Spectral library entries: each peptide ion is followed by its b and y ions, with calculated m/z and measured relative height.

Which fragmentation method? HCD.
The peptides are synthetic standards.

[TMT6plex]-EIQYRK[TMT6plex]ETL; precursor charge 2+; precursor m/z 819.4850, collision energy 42
359.213 100 b1
472.297 55 b2
519.811 7 y6 2+
583.840 13 y7 2+
600.355 58 b3
640.382 24 y8 2+
703.414 14 b7 2+
719.450 21 y4
753.938 9 b8 2+
919.520 23 b5
1166.673 11 y7
1279.757 23 y8

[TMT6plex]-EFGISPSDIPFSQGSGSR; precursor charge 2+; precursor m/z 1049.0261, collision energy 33
175.119 8 y1
319.172 4 y3
359.213 64 b1
406.204 3 y4
463.226 12 y5
506.281 33 b2
563.303 51 b3
591.284 6 y6
667.820 2 y13 2+
676.387 71 b4
678.317 9 y7
711.336 1 y14 2+
763.419 68 b5
825.385 3 y8
869.923 1 y17 2+
922.438 64 y9
947.504 4 b7
1035.522 100 y10
1062.531 86 b8
1150.549 4 y11
1175.615 29 b9
1237.581 4 y12
1334.634 30 y13
1419.736 2 b11
1421.666 24 y14
1534.750 2 y15
1591.771 6 y16
1634.826 1 b13
1738.839 4 y17

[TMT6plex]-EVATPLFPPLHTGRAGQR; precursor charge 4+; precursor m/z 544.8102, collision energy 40
175.119 36 y1
359.213 23 b1
364.872 8 y10 3+
397.223 10 y11 3+
431.236 7 y4
441.736 16 y8 2+
458.281 34 b2
498.278 10 y9 2+
529.318 51 b3
546.805 79 y10 2+
595.331 100 y11 2+
630.366 84 b4
644.359 3 y6
668.865 31 y12 2+
716.414 3 b11 2+
725.407 7 y13 2+
745.406 5 y7
773.934 7 y14 2+
840.503 30 b6
882.465 4 y8
987.571 5 b7
995.549 4 y9
1092.602 4 y10

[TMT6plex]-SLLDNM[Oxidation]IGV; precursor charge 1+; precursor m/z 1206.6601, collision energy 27
317.202 8 b1
430.286 21 b2
543.370 33 b3
658.397 100 b4
772.440 29 b5
777.381 2 y7
890.465 4 y8
919.476 41 b6
1032.560 50 b7
1089.581 15 b8